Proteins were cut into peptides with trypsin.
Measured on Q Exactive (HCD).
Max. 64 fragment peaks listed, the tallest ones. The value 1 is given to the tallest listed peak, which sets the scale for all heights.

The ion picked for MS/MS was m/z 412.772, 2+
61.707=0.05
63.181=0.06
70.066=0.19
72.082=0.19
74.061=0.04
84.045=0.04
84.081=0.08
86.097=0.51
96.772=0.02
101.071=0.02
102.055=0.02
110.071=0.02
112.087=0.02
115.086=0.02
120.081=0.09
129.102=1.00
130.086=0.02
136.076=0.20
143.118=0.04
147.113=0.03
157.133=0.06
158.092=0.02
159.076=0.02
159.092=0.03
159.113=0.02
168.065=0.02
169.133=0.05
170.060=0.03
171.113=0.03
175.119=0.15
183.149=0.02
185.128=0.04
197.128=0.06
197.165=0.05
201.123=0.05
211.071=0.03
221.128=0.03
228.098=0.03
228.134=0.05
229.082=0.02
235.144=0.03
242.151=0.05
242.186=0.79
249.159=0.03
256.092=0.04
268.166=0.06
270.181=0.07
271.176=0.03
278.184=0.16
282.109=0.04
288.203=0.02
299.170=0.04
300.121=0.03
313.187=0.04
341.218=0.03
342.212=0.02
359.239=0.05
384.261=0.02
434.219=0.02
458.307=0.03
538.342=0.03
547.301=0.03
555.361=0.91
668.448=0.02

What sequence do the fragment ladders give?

Converting the precursor at m/z 412.772 (2+) to neutral mass gives 823.529 Da.

y ladder, starting at 19.018 for water plus a proton, read from the C-terminus:
y1 175.119: +156.101 = R
y2 288.203: +113.084 = L/I
y3 359.239: +71.036 = A
y4 458.307: +99.068 = V
y5 555.361: +97.054 = P
y6 668.448: +113.087 = L/I
What is left from the last y ion to MH+: 156.09 = V with the terminal +57.02

The matched sequence, (+57.02)-VLPVALR, has a theoretical mass of 823.528 Da. Caveat: nothing in these steps tells L from I.

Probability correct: 0.85
Ion assignments: 175.119 [y1]; 288.203 [y2]; 359.239 [y3]; 458.307 [y4]; 555.361 [y5]; 278.184 [y5++]; 668.448 [y6]; 270.181 [b2]; 158.092 [y1-NH3]; 271.176 [y2-NH3]; 342.212 [y3-NH3]; 129.102 [a1]; 242.186 [a2]; 143.118 [int. VA-CO]; 157.133 [int. AL-CO]; 169.133 [int. PV-CO]; 171.113 [int. VA]; 185.128 [int. AL]; 197.128 [int. PV]; 268.166 [int. PVA]; 70.066 [immonium P]; 72.082 [immonium V]; 86.097 [immonium L/I]; 112.087 [immonium R-NH3]